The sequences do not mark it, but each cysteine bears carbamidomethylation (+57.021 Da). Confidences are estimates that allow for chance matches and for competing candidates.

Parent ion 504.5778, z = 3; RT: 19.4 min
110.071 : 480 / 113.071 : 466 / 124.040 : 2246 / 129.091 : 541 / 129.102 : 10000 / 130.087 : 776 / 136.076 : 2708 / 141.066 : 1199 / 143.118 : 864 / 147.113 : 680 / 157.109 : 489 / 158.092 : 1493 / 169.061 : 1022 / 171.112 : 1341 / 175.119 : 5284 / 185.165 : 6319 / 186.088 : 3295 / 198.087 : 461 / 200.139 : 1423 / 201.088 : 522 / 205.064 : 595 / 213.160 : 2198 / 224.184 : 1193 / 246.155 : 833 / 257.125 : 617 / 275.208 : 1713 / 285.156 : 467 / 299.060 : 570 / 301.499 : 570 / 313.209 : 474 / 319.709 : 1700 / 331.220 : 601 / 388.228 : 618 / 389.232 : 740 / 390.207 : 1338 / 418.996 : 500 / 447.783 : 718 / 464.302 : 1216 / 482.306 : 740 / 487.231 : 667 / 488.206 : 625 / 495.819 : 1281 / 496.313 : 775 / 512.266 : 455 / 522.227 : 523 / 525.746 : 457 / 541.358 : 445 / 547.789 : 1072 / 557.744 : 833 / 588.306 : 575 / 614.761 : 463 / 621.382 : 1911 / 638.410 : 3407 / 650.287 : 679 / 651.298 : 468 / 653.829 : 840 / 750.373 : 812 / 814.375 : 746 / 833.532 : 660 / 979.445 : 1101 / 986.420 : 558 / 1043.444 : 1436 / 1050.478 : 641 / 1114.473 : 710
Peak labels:
  147.113 y1 +K
  275.208 y2 +K
  814.375 y7
  986.420 y9 +GD
  1043.444 y10 +G
  522.227 y10++
  1114.473 y11 +A
  557.744 y11++
  614.761 y12++ +N
  650.287 y13++ +A
  213.160 b2 +IV
  129.102 y1-H2O
  130.087 y1-NH3
  750.373 y7-CH4SO
  979.445 y10-CH4SO
  1050.478 y11-CH4SO
  525.746 y11-CH4SO++
  185.165 a2
  186.088 internal AGG
  257.125 internal ANA
  285.156 internal VAN
  136.076 immonium Y
Sequence: IVANAGGDYM[+15.9949]GGDKK, probability 0.99
Mods: oxidation on M10 | Chemical formula: C63H102N18O23S | Monoisotopic mass: 1510.7086 Da | Precursor error: +2.0 ppm | Cleavages seen: 8 of 14 | Precursor neutral mass: 1510.712 Da | Residues the ladder does not order: I1-V2, G7-D8, Y9-D13

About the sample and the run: The sample under study is from Streptomyces peucetius subsp. caesius. Proteins were digested with trypsin. Setup: Q Exactive HF, HCD.